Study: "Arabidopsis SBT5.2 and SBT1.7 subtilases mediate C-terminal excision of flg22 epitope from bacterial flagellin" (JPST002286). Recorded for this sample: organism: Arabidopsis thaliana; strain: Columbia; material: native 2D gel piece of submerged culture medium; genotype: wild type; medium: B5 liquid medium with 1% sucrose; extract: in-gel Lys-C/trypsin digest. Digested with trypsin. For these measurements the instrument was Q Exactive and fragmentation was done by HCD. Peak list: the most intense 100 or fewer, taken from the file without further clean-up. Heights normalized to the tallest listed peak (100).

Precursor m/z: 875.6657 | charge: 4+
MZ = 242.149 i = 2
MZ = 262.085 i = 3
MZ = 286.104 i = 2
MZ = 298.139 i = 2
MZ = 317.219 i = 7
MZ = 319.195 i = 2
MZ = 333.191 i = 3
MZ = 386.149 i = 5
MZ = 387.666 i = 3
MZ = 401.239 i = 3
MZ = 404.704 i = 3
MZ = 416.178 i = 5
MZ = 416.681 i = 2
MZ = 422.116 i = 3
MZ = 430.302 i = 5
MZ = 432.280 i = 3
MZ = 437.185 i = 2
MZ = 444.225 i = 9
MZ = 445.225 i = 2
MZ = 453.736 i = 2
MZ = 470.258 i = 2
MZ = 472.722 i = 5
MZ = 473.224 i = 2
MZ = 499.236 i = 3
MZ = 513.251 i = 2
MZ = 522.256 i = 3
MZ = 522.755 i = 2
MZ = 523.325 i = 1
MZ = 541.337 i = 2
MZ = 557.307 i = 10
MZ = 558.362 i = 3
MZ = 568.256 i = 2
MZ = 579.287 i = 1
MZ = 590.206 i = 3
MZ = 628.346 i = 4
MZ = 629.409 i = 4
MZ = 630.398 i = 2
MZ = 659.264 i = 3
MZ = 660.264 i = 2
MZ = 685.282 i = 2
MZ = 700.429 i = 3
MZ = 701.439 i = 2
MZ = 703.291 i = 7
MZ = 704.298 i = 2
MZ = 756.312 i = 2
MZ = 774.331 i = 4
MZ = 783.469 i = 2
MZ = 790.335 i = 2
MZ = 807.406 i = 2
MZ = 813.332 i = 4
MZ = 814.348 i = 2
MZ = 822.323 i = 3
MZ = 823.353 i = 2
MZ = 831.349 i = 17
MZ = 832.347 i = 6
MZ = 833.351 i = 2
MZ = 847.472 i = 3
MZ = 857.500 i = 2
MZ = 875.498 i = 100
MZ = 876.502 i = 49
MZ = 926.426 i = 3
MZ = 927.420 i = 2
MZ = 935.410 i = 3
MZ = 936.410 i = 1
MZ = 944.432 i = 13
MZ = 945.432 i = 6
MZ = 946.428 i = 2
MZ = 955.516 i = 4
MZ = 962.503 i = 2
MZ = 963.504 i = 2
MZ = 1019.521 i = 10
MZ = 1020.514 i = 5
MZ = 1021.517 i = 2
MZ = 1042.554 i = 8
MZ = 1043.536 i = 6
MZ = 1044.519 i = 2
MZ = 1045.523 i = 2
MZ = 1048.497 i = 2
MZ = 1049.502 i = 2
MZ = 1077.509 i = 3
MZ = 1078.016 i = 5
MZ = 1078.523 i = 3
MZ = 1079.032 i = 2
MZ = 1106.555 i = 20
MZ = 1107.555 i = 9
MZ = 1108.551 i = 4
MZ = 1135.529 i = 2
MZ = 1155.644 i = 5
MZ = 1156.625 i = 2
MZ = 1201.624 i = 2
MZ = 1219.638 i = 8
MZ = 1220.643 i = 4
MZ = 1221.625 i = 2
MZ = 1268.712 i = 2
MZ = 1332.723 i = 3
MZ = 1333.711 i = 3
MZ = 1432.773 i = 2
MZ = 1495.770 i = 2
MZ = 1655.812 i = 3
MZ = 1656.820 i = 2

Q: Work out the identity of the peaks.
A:
1106.56 → y11
831.35 → b8
944.43 → b9
1019.52 → y10
1107.56 → y11 M+1
1042.55 → y11-64
1219.64 → y12
317.22 → y3
703.29 → b6
945.43 → b9 M+1
832.35 → b8 M+1
430.30 → y4
386.15 → internal PQC(cam)
1155.64 → y12-64
1220.64 → y12 M+1
1108.55 → y11 M+2
774.33 → b7
813.33 → b8-18
955.52 → y10-64
499.24 → internal PQC(cam)L
822.32 → internal PQC(cam)LC(cam)Y
700.43 → y7
847.47 → y8
422.12 → b3
1332.72 → y13
262.09 → b2
590.21 → b5
926.43 → b9-18
558.36 → y5
1655.81 → y15
659.26 → internal PQC(cam)LC(cam)
1495.77 → y14
685.28 → b6-18
946.43 → b9 M+2
833.35 → b8 M+2
756.31 → b7-18
1656.82 → y15 M+1
704.30 → b6 M+1
541.34 → y5-17
783.47 → y8-64
437.19 → internal LC(cam)Y
1201.62 → y12-18
242.15 → internal QL
962.50 → y9
660.26 → internal PQC(cam)LC(cam) M+1
963.50 → y9 M+1
523.33 → internal PALAGL

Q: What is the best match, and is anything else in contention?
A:
* TC(cam)C(cam)PALAGLVESSPQC(cam)LC(cam)YLLSGDM(ox)AAQLGIK (confident, 99%)

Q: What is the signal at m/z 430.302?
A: Peak at m/z 430.302, assigned y4: the last 4 residues (LGIK), charge 1+.